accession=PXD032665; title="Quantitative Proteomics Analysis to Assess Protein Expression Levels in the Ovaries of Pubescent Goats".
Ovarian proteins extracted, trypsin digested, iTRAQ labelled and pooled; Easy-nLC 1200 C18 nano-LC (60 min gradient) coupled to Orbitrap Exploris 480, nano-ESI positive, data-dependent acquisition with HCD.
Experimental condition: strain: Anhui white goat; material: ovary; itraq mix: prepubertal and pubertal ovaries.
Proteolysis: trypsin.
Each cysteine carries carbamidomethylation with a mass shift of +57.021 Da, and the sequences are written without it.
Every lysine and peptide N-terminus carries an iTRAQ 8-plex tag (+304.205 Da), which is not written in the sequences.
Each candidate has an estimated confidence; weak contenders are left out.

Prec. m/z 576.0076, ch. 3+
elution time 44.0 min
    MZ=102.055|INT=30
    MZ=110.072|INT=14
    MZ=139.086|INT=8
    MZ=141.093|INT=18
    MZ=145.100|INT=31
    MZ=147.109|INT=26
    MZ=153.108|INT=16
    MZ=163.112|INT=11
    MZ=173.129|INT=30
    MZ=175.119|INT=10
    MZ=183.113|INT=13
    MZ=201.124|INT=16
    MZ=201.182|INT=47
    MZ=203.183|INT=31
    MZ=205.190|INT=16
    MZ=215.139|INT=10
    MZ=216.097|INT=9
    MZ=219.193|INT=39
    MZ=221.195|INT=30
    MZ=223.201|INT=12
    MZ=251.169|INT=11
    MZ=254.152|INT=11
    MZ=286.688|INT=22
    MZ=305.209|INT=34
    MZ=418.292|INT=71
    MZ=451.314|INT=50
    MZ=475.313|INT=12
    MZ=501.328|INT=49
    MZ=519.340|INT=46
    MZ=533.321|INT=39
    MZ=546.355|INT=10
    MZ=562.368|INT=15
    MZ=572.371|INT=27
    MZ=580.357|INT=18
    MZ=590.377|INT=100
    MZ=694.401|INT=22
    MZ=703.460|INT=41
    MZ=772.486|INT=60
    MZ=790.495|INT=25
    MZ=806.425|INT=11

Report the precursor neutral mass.
Subtract 1.00728 from the m/z and multiply the result by 3: 1725.001 Da.

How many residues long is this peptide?
10 residues in total.

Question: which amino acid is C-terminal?
It is lysine (K).

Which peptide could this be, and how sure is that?
LTALSLENEK
Match probability: 99%

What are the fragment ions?
mz,ion
102.055,immonium E
173.129,int(LS-CO)
183.113,int(LS-H2O)
201.124,int(LS)
305.209,cleaved tag
418.292,b1
451.314,y1
501.328,b2-H2O
519.340,b2
572.371,b3-H2O
580.357,y2
590.377,b3
694.401,y3
703.460,b4
772.486,b5-H2O
790.495,b5

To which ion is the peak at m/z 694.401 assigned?
Ion y3 is the peak at m/z 694.401: the last 3 residues (NEK), charge 1+.